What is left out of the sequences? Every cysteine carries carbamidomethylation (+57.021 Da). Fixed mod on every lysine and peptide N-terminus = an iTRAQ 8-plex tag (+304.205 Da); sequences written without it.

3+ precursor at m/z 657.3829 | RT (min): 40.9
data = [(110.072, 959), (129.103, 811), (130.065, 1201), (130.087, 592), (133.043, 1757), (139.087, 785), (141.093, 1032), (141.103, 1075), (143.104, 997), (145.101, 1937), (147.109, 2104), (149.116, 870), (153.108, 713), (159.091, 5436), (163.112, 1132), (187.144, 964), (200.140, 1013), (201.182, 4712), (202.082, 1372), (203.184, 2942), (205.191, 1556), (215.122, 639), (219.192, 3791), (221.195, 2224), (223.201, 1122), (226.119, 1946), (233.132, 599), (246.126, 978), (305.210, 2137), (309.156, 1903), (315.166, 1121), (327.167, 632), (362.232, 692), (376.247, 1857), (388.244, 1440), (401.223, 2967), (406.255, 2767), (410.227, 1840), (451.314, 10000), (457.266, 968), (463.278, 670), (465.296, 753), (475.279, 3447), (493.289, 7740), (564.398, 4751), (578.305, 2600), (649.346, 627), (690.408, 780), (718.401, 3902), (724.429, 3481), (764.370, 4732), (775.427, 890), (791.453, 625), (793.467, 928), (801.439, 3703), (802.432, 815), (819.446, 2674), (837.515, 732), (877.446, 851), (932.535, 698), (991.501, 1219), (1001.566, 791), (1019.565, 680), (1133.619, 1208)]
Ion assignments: {"451.314": "y1+ +K", "564.398": "y2+ +L", "724.429": "y3+ +C", "837.515": "y4+ +L", "406.255": "b1+ +T", "493.289": "b2+ +S", "718.401": "b4+ +PQ", "819.446": "b5+ +T", "932.535": "b6+ +L", "1019.565": "b7+ +S", "1133.619": "b8+ +N", "475.279": "b2-H2O+", "801.439": "b5-H2O+", "802.432": "b5-NH3+", "1001.566": "b7-H2O+", "465.296": "a2+", "690.408": "a4+", "791.453": "a5+", "309.156": "internal PQT-H2O", "315.166": "internal LSN", "327.167": "internal PQT", "133.043": "imm. C(cam)", "305.210": "tag ion"}
Assignment: TSPQTLSNLCLK [0.90]
Modifications: only the fixed ones
Elemental formula: C71[13C]14H148N22[15N]2O26S
Theoretical neutral mass: 1969.1128 Da
Precursor mass error: +7.1 ppm
Matched intensity: 46%
Bond coverage: 10 of 11
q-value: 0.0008
Apparently also in the isolation window: ASDADLNWNNLK/3 at m/z 657.02, with b2+ 463.278, b3+ 578.305, b4+ 649.346, b5+ 764.370, b7+ 991.501

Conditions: Source species: Capra hircus. Sample details: strain: Anhui white goat; material: ovary; itraq mix: prepubertal and pubertal ovaries. The proteins had been digested by trypsin. Instrument: Q Exactive HF.